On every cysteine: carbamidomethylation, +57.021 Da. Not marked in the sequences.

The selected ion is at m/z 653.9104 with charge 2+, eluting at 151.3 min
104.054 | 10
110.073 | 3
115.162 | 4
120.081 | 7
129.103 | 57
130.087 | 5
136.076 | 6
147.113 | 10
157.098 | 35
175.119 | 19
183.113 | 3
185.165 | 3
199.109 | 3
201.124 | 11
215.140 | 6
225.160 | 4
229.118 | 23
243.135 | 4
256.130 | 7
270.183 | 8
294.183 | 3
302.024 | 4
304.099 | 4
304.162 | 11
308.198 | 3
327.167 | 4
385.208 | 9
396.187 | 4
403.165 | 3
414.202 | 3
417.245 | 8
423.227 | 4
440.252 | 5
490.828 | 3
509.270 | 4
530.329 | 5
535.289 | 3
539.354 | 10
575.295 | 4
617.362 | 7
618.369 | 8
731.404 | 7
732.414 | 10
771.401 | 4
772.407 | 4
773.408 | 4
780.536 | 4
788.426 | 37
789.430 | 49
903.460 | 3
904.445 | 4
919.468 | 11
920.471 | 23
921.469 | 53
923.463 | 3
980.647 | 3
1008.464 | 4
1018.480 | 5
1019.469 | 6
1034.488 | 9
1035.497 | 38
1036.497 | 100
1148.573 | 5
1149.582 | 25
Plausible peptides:
#1 [+27.9949]-VAGASLLKPPVVK (confidence 0.40)
#2 other (confidence 0.60)
Marked peaks: 129.103 [y1-H2O]; 147.113 [y1]; 539.354 [y5]; 256.130 [b3]; 130.087 [y1-NH3]; 327.167 [b4]; 396.187 [b5-H2O]; 509.270 [b6-H2O]; 780.536 [y7]; 980.647 [y9]; 490.828 [y9 2+]; 199.109 [b2]; 414.202 [b5]

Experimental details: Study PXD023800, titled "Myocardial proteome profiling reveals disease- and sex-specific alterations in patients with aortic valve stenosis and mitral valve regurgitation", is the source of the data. Organism of origin: Homo sapiens. Recorded for this sample: run type: pooled QC; method: Q Exactive HF-X, label-free data-dependent acquisition, unfractionated. Cleaved with trypsin. Ions fragmented via HCD.